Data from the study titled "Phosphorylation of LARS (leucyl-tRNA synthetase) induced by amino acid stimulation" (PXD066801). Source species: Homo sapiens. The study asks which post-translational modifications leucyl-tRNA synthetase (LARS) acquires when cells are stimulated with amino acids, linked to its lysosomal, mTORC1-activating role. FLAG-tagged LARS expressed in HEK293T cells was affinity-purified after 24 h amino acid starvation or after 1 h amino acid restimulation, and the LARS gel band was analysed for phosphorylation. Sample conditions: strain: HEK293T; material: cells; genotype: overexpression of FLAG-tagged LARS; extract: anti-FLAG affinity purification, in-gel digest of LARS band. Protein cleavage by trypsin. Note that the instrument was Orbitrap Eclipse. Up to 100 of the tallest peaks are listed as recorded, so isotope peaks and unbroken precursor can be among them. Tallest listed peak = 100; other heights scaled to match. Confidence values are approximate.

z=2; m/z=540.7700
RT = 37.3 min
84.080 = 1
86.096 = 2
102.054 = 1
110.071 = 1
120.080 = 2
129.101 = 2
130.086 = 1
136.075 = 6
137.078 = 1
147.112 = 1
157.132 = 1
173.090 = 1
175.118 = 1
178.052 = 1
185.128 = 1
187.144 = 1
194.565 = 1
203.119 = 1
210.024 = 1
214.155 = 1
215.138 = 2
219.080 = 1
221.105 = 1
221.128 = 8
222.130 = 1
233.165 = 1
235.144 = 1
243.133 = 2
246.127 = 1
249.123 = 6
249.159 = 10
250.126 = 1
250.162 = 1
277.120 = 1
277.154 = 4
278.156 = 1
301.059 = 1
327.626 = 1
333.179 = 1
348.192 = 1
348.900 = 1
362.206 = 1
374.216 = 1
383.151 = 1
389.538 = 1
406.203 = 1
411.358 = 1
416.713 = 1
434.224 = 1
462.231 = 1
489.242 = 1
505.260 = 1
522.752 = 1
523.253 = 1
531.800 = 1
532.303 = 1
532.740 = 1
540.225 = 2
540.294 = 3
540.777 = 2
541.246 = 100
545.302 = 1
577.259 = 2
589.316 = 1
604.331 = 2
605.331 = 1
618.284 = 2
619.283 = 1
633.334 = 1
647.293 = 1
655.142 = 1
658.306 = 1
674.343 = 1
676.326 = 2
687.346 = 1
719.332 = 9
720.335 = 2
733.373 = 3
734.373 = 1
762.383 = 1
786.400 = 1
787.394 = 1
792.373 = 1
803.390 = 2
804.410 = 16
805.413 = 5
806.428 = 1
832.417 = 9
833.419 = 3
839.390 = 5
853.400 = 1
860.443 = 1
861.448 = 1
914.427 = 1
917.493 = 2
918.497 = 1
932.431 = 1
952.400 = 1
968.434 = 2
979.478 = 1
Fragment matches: 147.112 = y1 +K | 676.326 = y6 | 832.417 = y7 +R | 416.713 = y7(2+) | 979.478 = y8 +F | 249.123 = b2 +TF | 633.334 = b5 +RLD | 762.383 = b6 +E | 129.101 = y1-H2O | 130.086 = y1-NH3 | 658.306 = y6-H2O | 221.128 = a2 | 84.080 = immonium K-NH3 | 86.096 = immonium L/I | 102.054 = immonium E | 120.080 = immonium F | 222.130 = a2 isotope | 250.126 = b2 isotope | 833.419 = y7 isotope
Top hit: TFRLDEDGK (99%)
Modifications: none; Theoretical neutral mass: 1079.5247 Da; Mass error: +0.7 ppm; Intensity explained: 15%; Bond coverage: 6 of 8; Protein match: Small G protein signaling modulator 3 (SGSM3, Q96HU1); Protein positions: 616-624; Measured neutral mass: 1079.525 Da
Likely interfering peptide: YLAEVATGEK, 2+, precursor 540.78. Ions: 277.154 = b2 | 333.179 = y3 | 348.192 = b3 | 434.224 = y4 | 505.260 = y5 | 604.331 = y6 | 733.373 = y7 | 804.410 = y8 | 805.413 = b8 | 917.493 = y9